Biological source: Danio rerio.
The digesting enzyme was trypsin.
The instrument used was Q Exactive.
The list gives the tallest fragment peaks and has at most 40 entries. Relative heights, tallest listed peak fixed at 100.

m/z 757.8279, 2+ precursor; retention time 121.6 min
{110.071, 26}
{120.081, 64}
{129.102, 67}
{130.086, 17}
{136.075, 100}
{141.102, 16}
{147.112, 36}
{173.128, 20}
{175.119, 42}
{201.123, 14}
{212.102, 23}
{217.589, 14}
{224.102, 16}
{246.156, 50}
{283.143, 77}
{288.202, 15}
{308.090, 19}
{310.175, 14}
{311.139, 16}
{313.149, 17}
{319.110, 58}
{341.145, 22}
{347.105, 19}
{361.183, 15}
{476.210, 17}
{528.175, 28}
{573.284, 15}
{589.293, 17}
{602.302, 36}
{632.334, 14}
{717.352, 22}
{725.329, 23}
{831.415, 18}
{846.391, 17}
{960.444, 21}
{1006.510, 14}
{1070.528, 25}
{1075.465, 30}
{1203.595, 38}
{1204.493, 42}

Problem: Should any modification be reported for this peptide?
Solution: Nope.

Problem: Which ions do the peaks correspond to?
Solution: immonium F (120.08), immonium Y (136.08), y1 (175.12), y2 (246.16), a2 (283.14), b2 (311.14), y3 (361.18), y4 (476.21), y5 (589.29), y6 (717.35), y7 (846.39), y8 (960.44), y9 (1075.47)

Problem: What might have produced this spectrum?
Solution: FYEDNEQIDDAR
Confidence: good

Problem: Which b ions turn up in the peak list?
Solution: b2.